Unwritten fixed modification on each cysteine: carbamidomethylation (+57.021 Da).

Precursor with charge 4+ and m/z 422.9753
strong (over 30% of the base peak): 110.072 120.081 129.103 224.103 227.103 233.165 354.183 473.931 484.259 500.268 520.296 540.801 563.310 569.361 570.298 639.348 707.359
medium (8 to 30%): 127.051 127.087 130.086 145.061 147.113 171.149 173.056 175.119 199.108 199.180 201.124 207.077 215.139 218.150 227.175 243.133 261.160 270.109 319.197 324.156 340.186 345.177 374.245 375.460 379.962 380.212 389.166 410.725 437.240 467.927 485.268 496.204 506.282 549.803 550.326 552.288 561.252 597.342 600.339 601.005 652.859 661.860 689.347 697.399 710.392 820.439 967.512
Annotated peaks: imm(H) 110.072, imm(F) 120.081, y1-H2O 129.103, y1-NH3 130.086, a2 145.061, y1 147.113, b2 173.056, int(PE-CO) 199.108, int(LL-CO) 199.180, y2-NH3 201.124, int(EL-CO) 215.139, y2 218.150, int(PE) 227.103, int(LL) 227.175, int(LF-CO) 233.165, int(EL) 243.133, int(LF) 261.160, b3 270.109, y3 319.197, int(PPE) 324.156, int(PEL) 340.186, y7-H2O²⁺ 345.177, y7²⁺ 354.183, int(LLF) 374.245, y14⁴⁺ 379.962, y14⁴⁺ iso1 380.212, int(HGGH) 389.166, y8²⁺ 410.725, int(PPEL) 437.240, y13³⁺ 473.931, y9²⁺ 484.259, b5 496.204, y14³⁺ 506.282, y10²⁺ 540.801, int(PPELL) 550.326, y6-H2O 552.288, y6 570.298, y11²⁺ 597.342, int(PELLF) 600.339, y12-H2O²⁺ 652.859, y12²⁺ 661.860, y7-H2O 689.347, y7 707.359, y13²⁺ 710.392, y8 820.439, y9 967.512
Best candidate: DGPPELLFIHGGHTAK
Confidence: 99%
Other possibilities: none
Molecular formula: C77H117N21O22
Monoisotopic mass: 1687.8682 Da
Intensity explained: 73%
Bonds covered: 12 of 15
Stretches of unproven order: D1-G2, G11-H13

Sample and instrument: The sample was prepared from Homo sapiens. Fragmentation: HCD.